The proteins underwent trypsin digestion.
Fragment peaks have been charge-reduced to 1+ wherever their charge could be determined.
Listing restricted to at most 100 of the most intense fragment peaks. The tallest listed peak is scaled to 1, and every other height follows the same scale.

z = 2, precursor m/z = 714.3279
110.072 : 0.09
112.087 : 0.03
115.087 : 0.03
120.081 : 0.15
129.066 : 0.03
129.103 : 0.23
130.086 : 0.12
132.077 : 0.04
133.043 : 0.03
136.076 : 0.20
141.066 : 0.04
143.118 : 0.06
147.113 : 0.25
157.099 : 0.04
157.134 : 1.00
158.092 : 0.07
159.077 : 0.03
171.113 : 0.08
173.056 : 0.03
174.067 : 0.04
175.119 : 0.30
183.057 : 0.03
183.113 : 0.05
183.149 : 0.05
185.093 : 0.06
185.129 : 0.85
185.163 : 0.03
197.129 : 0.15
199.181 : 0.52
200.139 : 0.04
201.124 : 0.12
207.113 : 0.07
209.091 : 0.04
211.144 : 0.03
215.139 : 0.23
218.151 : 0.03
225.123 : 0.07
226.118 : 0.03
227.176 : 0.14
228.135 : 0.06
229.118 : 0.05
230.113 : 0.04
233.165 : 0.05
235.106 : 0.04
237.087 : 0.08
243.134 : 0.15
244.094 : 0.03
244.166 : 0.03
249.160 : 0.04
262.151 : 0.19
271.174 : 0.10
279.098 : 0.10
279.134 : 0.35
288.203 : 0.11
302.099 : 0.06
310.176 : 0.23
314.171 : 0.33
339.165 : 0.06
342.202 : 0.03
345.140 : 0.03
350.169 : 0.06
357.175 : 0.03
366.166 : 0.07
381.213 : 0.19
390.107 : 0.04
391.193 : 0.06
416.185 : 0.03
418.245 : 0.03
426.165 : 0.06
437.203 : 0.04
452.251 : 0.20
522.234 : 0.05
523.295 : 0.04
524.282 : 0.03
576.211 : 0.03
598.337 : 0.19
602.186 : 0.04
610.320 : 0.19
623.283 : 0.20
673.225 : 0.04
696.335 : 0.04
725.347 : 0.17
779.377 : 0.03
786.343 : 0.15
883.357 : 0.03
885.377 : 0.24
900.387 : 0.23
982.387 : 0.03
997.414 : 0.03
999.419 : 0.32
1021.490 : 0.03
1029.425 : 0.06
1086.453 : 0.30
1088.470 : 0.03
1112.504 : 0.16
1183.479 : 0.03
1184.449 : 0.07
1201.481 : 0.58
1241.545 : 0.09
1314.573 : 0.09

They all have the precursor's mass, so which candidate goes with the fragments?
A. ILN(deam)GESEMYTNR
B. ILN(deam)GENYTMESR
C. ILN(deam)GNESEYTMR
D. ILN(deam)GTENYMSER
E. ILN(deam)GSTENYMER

ILN(deam)GENYTMESR, listed as B. For the b and y ions, the match counts are 8 for A, 13 for B, 8 for C, 9 for D and 7 for E.

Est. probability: 99%
Explained peaks: imm R-NH3 (112.087) | imm Y (136.076) | y1-NH3 (158.092) | y1 (175.119) | a2 (199.181) | b2 (227.176) | y2 (262.151) | int. N(deam)GE (302.099) | b3 (342.202) | b4-H2O (381.213) | y3 (391.193) | y4 (522.234) | y5 (623.283) | y6 (786.343) | y7-NH3 (883.357) | y7 (900.387) | y8 (1029.425) | y9 (1086.453) | y10-H2O (1183.479) | y10-NH3 (1184.449) | y10 (1201.481) | y11 (1314.573)